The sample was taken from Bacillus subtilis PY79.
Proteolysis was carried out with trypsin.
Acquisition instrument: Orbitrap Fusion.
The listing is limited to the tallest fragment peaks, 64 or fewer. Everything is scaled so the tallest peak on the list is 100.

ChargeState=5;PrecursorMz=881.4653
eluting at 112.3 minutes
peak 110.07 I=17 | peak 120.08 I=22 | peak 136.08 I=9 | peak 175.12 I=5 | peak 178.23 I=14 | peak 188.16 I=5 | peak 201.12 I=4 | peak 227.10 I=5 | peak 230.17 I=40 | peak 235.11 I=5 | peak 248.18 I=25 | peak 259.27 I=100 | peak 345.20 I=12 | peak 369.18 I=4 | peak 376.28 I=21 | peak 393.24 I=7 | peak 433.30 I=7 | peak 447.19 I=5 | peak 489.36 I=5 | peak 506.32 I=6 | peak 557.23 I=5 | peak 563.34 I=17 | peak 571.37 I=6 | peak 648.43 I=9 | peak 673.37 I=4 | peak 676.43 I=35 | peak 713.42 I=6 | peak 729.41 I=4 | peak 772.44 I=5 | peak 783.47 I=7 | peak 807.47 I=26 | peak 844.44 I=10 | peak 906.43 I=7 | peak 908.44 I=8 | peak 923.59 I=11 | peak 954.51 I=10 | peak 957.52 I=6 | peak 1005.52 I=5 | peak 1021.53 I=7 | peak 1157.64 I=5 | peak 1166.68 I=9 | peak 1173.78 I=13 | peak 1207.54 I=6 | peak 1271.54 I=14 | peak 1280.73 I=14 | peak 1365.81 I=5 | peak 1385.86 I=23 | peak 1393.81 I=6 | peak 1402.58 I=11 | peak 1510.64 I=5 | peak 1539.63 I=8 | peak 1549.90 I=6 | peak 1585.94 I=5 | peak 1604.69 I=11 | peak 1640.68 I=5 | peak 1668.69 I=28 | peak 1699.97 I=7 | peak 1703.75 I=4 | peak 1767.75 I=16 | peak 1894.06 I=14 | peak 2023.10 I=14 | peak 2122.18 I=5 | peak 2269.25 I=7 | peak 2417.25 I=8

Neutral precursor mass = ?
Neutral mass = 5 × (m/z − 1.00728) = 4402.290 Da.

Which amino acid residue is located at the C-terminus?
Lysine, written K.

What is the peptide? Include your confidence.
[TMT6plex]-YIGIMM[Oxidation]NFFGVPSFDGIFVEGHNAEPDK[TMT6plex]AQQIK[TMT6plex] (98%)

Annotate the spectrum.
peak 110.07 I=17 imm. H | peak 120.08 I=22 imm. F | peak 136.08 I=9 imm. Y | peak 175.12 I=5 ? | peak 178.23 I=14 ? | peak 188.16 I=5 ? | peak 201.12 I=4 ? | peak 227.10 I=5 ? | peak 230.17 I=40 whole tag | peak 235.11 I=5 ? | peak 248.18 I=25 ? | peak 259.27 I=100 ? | peak 345.20 I=12 ? | peak 369.18 I=4 ? | peak 376.28 I=21 y1 | peak 393.24 I=7 b1 | peak 433.30 I=7 ? | peak 447.19 I=5 int. PSFD | peak 489.36 I=5 y2 | peak 506.32 I=6 b2 | peak 557.23 I=5 ? | peak 563.34 I=17 b3 | peak 571.37 I=6 ? | peak 648.43 I=9 a4 | peak 673.37 I=4 ? | peak 676.43 I=35 b4 | peak 713.42 I=6 ? | peak 729.41 I=4 ? | peak 772.44 I=5 ? | peak 783.47 I=7 ? | peak 807.47 I=26 b5 | peak 844.44 I=10 ? | peak 906.43 I=7 ? | peak 908.44 I=8 ? | peak 923.59 I=11 ? | peak 954.51 I=10 b6 | peak 957.52 I=6 ? | peak 1005.52 I=5 ? | peak 1021.53 I=7 ? | peak 1157.64 I=5 ? | peak 1166.68 I=9 ? | peak 1173.78 I=13 y6 | peak 1207.54 I=6 ? | peak 1271.54 I=14 ? | peak 1280.73 I=14 ? | peak 1365.81 I=5 ? | peak 1385.86 I=23 y8 | peak 1393.81 I=6 ? | peak 1402.58 I=11 ? | peak 1510.64 I=5 ? | peak 1539.63 I=8 ? | peak 1549.90 I=6 ? | peak 1585.94 I=5 y10 | peak 1604.69 I=11 ? | peak 1640.68 I=5 ? | peak 1668.69 I=28 ? | peak 1699.97 I=7 y11 | peak 1703.75 I=4 ? | peak 1767.75 I=16 ? | peak 1894.06 I=14 y13 | peak 2023.10 I=14 y14 | peak 2122.18 I=5 y15 | peak 2269.25 I=7 y16 | peak 2417.25 I=8 ?